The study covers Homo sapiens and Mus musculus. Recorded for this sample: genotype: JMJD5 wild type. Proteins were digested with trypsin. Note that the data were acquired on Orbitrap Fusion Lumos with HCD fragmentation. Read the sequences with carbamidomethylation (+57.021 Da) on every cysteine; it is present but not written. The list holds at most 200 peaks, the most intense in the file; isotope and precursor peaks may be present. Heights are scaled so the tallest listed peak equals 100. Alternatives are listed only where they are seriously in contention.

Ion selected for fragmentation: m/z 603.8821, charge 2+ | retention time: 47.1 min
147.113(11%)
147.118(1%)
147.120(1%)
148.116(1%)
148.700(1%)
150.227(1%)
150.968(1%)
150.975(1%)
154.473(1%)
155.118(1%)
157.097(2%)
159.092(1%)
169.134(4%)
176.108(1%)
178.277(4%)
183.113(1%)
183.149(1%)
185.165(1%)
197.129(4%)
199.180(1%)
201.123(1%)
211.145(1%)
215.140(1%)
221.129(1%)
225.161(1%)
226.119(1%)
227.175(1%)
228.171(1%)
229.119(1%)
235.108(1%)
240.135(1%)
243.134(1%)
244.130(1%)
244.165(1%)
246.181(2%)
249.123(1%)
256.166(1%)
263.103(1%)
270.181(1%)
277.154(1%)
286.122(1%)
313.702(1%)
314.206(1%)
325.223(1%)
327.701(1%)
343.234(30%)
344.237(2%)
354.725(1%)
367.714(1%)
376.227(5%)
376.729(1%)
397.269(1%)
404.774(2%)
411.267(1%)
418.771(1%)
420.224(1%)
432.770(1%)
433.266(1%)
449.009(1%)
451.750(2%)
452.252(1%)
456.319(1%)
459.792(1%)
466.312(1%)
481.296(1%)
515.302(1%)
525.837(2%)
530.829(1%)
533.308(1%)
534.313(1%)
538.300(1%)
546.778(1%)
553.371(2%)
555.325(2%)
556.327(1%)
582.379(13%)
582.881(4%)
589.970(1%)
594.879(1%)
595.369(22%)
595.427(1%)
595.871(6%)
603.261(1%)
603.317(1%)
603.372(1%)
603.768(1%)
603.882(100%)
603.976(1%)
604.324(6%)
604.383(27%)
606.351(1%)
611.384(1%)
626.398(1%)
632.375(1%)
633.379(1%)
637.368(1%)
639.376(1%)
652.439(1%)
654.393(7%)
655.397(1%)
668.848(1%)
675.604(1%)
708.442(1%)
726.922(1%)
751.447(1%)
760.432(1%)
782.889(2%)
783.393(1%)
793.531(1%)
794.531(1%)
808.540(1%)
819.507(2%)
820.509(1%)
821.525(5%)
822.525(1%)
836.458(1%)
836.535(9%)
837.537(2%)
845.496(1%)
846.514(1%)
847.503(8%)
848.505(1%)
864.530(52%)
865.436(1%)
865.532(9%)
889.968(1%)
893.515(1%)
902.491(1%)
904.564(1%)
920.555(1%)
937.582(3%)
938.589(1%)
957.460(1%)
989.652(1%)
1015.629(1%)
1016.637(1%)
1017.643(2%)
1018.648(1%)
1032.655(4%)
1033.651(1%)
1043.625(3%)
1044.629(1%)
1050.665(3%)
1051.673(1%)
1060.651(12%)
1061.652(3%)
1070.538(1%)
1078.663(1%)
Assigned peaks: [(147.113, "y1"), (246.181, "y2"), (343.234, "y3"), (456.319, "y4"), (553.371, "y5"), (652.439, "y6"), (808.540, "y7"), (404.774, "y7²⁺"), (937.582, "y8"), (1050.665, "y9"), (525.837, "y9²⁺"), (157.097, "b1"), (270.181, "b2"), (555.325, "b4"), (654.393, "b5"), (327.701, "b5²⁺"), (751.447, "b6"), (376.227, "b6²⁺"), (864.530, "b7"), (432.770, "b7²⁺"), (481.296, "b8²⁺"), (1060.651, "b9"), (530.829, "b9²⁺"), (228.171, "y2-H2O"), (325.223, "y3-H2O"), (920.555, "y8-NH3"), (1032.655, "y9-H2O"), (538.300, "b4-NH3"), (637.368, "b5-NH3"), (367.714, "b6-NH3²⁺"), (846.514, "b7-H2O"), (847.503, "b7-NH3"), (1043.625, "b9-NH3"), (626.398, "a5"), (836.535, "a7"), (594.879, "precursor-H2O²⁺"), (595.369, "precursor-NH3²⁺"), (603.882, "precursor²⁺"), (169.134, "internal-VP-CO"), (183.149, "internal-PI-CO"), (197.129, "internal-VP"), (211.145, "internal-PI"), (215.140, "internal-LE-CO"), (243.134, "internal-LE"), (466.312, "internal-RVPI"), (148.116, "y1+i"), (344.237, "y3+i"), (376.729, "b6²⁺+i"), (556.327, "b4+i"), (595.871, "precursor-NH3²⁺+i"), (604.383, "precursor²⁺+i"), (655.397, "b5+i"), (837.537, "a7+i"), (848.505, "b7-NH3+i"), (865.532, "b7+i"), (938.589, "y8+i"), (1033.651, "y9-H2O+i"), (1044.629, "b9-NH3+i"), (1051.673, "y9+i"), (1061.652, "b9+i")]
Top hit: (carb)-LLERVPIPVK
Match confidence: more likely than not